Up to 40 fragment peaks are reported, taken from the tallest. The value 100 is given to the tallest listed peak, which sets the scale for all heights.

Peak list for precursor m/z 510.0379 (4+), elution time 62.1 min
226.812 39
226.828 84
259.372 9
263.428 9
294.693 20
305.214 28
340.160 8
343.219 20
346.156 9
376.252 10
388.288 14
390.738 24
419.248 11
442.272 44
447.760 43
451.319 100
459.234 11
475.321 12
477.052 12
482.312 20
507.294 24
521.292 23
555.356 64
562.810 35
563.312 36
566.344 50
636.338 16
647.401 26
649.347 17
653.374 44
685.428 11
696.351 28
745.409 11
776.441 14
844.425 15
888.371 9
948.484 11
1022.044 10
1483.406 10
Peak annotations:
mz,ion
451.319,y1
566.344,y2
653.374,y3
442.272,b1
555.356,b2
390.738,b4 2+
419.248,b5 2+
447.760,b6 2+
521.292,b7 2+
636.338,b9 2+
562.810,b8-H2O 2+
340.160,int PQGG
305.214,cleaved tag
563.312,b8-H2O 2+ M+1
Match: [TMTpro]-HLPQGGFTELSDK[TMTpro]
Confidence: firm, 99%
Formula: C79[13C]14H147N19[15N]4O27
Calculated monoisotopic mass: 2036.1188 Da
Precursor error: +1.8 ppm
Matched intensity: 54%
Bonds covered: 10 of 12
Protein match: Mannose-6-phosphate isomerase (manA, Q6MJ64)
Residues: 147-159
Organism: Bdellovibrio bacteriovorus
Precursor neutral mass: 2036.122 Da
Residues the ladder does not order: P3-Q4, T8-E9

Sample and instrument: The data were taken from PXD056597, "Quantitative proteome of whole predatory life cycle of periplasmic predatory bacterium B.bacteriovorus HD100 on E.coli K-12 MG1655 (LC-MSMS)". Species of origin: Bdellovibrio bacteriovorus HD100. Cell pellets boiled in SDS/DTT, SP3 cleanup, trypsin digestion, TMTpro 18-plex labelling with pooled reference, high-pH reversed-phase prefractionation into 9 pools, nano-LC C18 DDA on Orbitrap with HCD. Experimental condition: strain: HD100 and K-12 MG1655; material: cell pellet; genotype: wild type; medium: Ca/HEPES buffer. Proteolytic enzyme: trypsin. Spectra were acquired on Orbitrap Fusion Lumos.